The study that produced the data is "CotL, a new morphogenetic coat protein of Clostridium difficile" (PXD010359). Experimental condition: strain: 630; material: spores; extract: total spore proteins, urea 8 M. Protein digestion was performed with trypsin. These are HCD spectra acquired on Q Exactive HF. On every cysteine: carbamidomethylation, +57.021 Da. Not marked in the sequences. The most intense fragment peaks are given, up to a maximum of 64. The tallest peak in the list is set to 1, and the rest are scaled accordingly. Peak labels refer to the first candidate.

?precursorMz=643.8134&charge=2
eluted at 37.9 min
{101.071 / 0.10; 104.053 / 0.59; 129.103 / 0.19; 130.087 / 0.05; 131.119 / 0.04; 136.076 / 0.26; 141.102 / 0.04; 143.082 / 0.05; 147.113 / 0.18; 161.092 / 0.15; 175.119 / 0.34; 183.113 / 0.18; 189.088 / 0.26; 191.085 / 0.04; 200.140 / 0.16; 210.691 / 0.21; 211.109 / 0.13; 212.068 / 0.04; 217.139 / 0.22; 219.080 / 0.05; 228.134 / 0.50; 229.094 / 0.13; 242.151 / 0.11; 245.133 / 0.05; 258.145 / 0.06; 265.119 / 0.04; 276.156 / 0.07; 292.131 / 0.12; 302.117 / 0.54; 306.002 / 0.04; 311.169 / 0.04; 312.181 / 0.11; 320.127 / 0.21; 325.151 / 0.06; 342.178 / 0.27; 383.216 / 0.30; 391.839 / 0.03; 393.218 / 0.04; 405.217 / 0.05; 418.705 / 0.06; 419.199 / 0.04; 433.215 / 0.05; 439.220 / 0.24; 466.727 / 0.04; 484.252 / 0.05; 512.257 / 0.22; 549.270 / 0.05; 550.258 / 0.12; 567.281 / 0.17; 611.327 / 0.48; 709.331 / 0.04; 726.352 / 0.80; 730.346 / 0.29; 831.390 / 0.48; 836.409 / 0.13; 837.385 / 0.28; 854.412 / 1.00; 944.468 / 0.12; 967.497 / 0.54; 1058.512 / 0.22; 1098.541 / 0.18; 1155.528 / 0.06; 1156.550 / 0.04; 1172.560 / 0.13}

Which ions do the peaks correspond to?
175.119 (y1), 312.181 (y2), 383.216 (y3), 512.257 (y4), 611.327 (y5), 726.352 (y6), 854.412 (y7), 967.497 (y8), 484.252 (y8(2+)), 1098.541 (y9), 189.088 (b2), 320.127 (b3), 433.215 (b4), 709.331 (y6-NH3), 836.409 (y7-H2O), 837.385 (y7-NH3), 418.705 (y7-H2O(2+)), 419.199 (y7-NH3(2+)), 302.117 (b3-H2O), 161.092 (a2), 292.131 (a3), 405.217 (a4), 191.085 (int. SM-CO), 217.139 (int. ML-CO), 219.080 (int. SM), 242.151 (int. LQ), 245.133 (int. ML), 101.071 (imm. Q), 104.053 (imm. M)

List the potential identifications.
TSMLQDVEAHR
Probability correct: 0.99

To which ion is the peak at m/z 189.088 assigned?
m/z 189.088, ion b2, the first 2 residues (TS), charge 1+.